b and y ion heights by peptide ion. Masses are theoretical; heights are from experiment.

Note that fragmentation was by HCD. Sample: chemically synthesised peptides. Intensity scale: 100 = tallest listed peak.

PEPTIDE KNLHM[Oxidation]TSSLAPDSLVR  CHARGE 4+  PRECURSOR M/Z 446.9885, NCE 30
```text
175.12 (34) y1
237.66 (2) y4^2+
247.15 (5) b4^2+
274.19 (19) y2
343.70 (100) y6^2+
367.19 (2) b10^3+
371.19 (5) b6^2+
379.21 (2) y7^2+
387.27 (12) y3
414.71 (9) b7^2+
458.22 (38) b8^2+
474.30 (65) y4
493.29 (5) b4
514.76 (37) b9^2+
550.28 (27) b10^2+
589.33 (69) y5
640.32 (2) b5
686.38 (54) y6
757.42 (2) y7
915.44 (6) b8
1028.52 (3) b9
1099.56 (2) b10
```

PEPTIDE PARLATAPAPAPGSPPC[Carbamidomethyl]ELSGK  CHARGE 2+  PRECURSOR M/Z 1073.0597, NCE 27
```text
291.17 (18) y3
509.32 (9) b5
610.37 (10) b6
681.40 (42) b7
790.38 (8) y7
849.49 (44) b9
871.44 (22) b18^2+
887.43 (100) y8
927.98 (12) b19^2+
971.50 (20) b20^2+
989.01 (10) y20^2+
1000.01 (16) b21^2+
1017.58 (98) b11
1128.54 (77) y11
1171.66 (11) b13
1258.69 (73) b14
1296.63 (27) y13
1464.72 (36) y15
1741.87 (9) b18
1854.95 (12) b19
```

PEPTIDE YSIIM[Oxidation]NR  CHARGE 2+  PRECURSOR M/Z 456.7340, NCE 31
```text
175.12 (11) y1
251.10 (38) b2
275.14 (7) y4^2+
289.16 (11) y2
331.69 (7) y5^2+
364.19 (3) b3
375.20 (1) y6^2+
436.20 (52) y3
549.28 (100) y4
662.37 (76) y5
749.40 (89) y6
```

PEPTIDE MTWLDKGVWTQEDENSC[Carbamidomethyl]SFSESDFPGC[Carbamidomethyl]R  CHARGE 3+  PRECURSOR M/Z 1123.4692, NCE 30
```text
175.12 (10) y1
233.10 (5) b2
335.15 (3) y2
392.17 (10) y3
419.17 (9) b3
489.22 (100) y4
532.26 (4) b4
636.29 (49) y5
647.29 (6) b5
751.32 (10) y6
775.38 (3) b6
832.40 (7) b7
838.35 (29) y7
860.39 (2) b14^2+
931.47 (18) b8
960.93 (3) b16^2+
967.39 (16) y8
1054.43 (39) y9
1117.55 (9) b9
1201.49 (15) y10
1201.51 (15) b20^2+
1218.60 (3) b10
1288.53 (22) y11
1346.66 (2) b11
1448.56 (10) y12
1475.70 (2) b12
1535.59 (6) y13
1590.73 (2) b13
1649.63 (3) y14
1719.77 (3) b14
1833.81 (2) b15
```

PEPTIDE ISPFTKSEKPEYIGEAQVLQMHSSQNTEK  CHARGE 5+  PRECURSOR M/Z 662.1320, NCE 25
```text
147.11 (7) y1
201.12 (35) b2
246.13 (2) y4^2+
276.16 (4) y2
377.20 (3) y3
397.18 (3) y10^3+
434.88 (2) y11^3+
465.72 (9) y8^2+
467.90 (3) y12^3+
491.25 (5) y4
531.24 (11) y9^2+
534.26 (3) y14^3+
546.29 (2) b5
569.63 (5) b15^3+
595.27 (23) y10^2+
596.28 (7) y16^3+
619.30 (5) y5
651.81 (100) y11^2+
701.34 (84) y12^2+
704.36 (7) b12^2+
706.34 (9) y6
763.70 (3) y20^3+
765.37 (26) y13^2+
793.37 (26) y7
800.89 (27) y14^2+
853.94 (33) b15^2+
865.41 (6) y15^2+
889.45 (14) b16^2+
890.46 (11) b8
893.92 (25) y16^2+
930.43 (22) y8
950.47 (5) y17^2+
953.48 (11) b17^2+
954.80 (3) y25^3+
1061.47 (13) y9
1189.53 (7) y10
1302.61 (3) y11
```

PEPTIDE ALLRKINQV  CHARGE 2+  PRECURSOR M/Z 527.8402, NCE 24
```text
185.13 (51) b2
246.14 (28) y2
360.19 (49) y3
405.27 (20) b7^2+
435.78 (32) y7^2+
469.30 (100) b8^2+
582.41 (18) b5
695.49 (94) b6
757.47 (22) y6
809.54 (65) b7
870.55 (35) y7
```

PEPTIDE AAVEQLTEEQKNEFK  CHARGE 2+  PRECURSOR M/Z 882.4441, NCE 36
```text
143.08 (50) b2
147.11 (31) y1
242.15 (100) b3
294.18 (55) y2
371.19 (57) b4
423.22 (11) y3
499.25 (17) b5
537.27 (58) y4
576.78 (6) y9^2+
612.34 (9) b6
633.32 (6) y10^2+
665.36 (55) y5
697.35 (2) y11^2+
761.87 (3) y12^2+
793.42 (31) y6
811.41 (6) y13^2+
922.46 (37) y7
971.47 (3) b9
1051.51 (34) y8
1152.55 (89) y9
1265.64 (39) y10
1393.70 (8) y11
1522.74 (10) y12
```

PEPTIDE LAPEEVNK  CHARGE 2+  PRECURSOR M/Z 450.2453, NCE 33
```text
147.11 (8) y1
185.13 (15) b2
261.16 (10) y2
358.18 (100) y6^2+
360.22 (6) y3
393.70 (3) y7^2+
489.27 (13) y4
618.31 (19) y5
715.36 (38) y6
786.40 (11) y7
```

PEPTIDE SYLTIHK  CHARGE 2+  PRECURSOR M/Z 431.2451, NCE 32
```text
147.11 (11) y1
251.10 (48) b2
284.17 (75) y2
306.20 (5) y5^2+
364.19 (3) b3
387.73 (7) y6^2+
397.26 (17) y3
498.30 (49) y4
611.39 (100) y5
774.45 (6) y6
```

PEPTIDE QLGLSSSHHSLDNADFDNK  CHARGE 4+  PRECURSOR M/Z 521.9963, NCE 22
```text
147.11 (2) y1
242.15 (7) b2
261.16 (18) y2
262.13 (12) y4^2+
319.64 (14) y5^2+
355.16 (7) y6^2+
376.18 (25) y3
383.20 (2) b11^3+
412.18 (2) y7^2+
421.54 (2) b12^3+
459.56 (21) b13^3+
469.70 (2) y8^2+
474.24 (4) b9^2+
483.24 (13) b14^3+
523.25 (74) y4
558.58 (2) y15^3+
615.28 (13) y17^3+
631.81 (11) b12^2+
638.28 (100) y5
638.28 (100) y11^2+
688.83 (46) b13^2+
709.32 (16) y6
724.35 (9) b14^2+
781.86 (7) b15^2+
823.36 (6) y7
837.36 (2) y15^2+
```

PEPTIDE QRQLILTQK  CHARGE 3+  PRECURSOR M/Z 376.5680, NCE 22
```text
147.11 (6) y1
188.61 (1) y3^2+
207.12 (6) b3^2+
245.16 (7) y4^2+
263.66 (19) b4^2+
275.17 (8) y2
285.17 (3) b2
301.70 (3) y5^2+
320.20 (6) b5^2+
376.22 (50) y3
376.74 (5) b6^2+
413.23 (25) b3
489.30 (100) y4
500.32 (2) y8^2+
526.31 (82) b4
602.39 (18) y5
639.39 (18) b5
715.47 (1) y6
752.48 (1) b6
```

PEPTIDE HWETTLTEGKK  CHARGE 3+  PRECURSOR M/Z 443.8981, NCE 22
```text
147.11 (6) y1
231.14 (2) y4^2+
275.21 (1) y2
277.62 (1) b4^2+
281.66 (27) y5^2+
324.15 (7) b2
328.15 (2) b5^2+
332.23 (16) y3
338.21 (21) y6^2+
384.69 (3) b6^2+
388.73 (6) y7^2+
435.21 (10) b7^2+
439.25 (2) y8^2+
453.19 (6) b3
461.27 (32) y4
503.77 (4) y9^2+
528.24 (6) b9^2+
554.24 (13) b4
562.32 (100) y5
592.29 (2) b10^2+
596.81 (14) y10^2+
655.28 (51) b5
675.40 (23) y6
768.37 (19) b6
776.45 (3) y7
869.42 (2) b7
877.50 (1) y8
998.46 (1) b8
```

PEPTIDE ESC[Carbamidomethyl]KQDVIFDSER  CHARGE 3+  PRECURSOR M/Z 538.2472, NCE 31
```text
175.12 (10) y1
217.08 (5) b2
304.16 (2) y2
327.15 (7) y5^2+
374.65 (4) b6^2+
391.19 (30) y3
506.22 (40) y4
653.29 (100) y5
655.29 (4) b11^2+
748.29 (16) b6
766.37 (38) y6
847.36 (18) b7
960.45 (2) b8
```

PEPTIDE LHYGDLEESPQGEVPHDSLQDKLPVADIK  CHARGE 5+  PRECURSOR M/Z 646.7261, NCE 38
```text
147.11 (55) y1
236.12 (4) b4^2+
251.15 (83) b2
260.20 (95) y2
293.63 (2) b5^2+
321.69 (12) y6^2+
375.22 (16) y3
376.22 (3) y10^3+
414.21 (33) b3
414.70 (3) b7^2+
446.26 (26) y4
471.24 (6) b4
545.33 (6) y5
559.31 (3) y15^3+
586.26 (60) b5
635.29 (5) b17^3+
635.29 (5) b11^2+
642.38 (100) y6
699.35 (50) b6
721.40 (3) y13^2+
729.39 (3) y20^3+
755.47 (14) y7
758.40 (3) y21^3+
789.93 (8) y14^2+
801.41 (4) y22^3+
828.39 (44) b7
838.45 (27) y15^2+
883.56 (7) y8
887.99 (3) y16^2+
957.43 (20) b8
981.02 (9) y18^2+
998.59 (6) y9
1044.46 (6) b9
1126.65 (3) y10
1326.76 (3) y12
1441.79 (3) y13
1578.85 (3) y14
```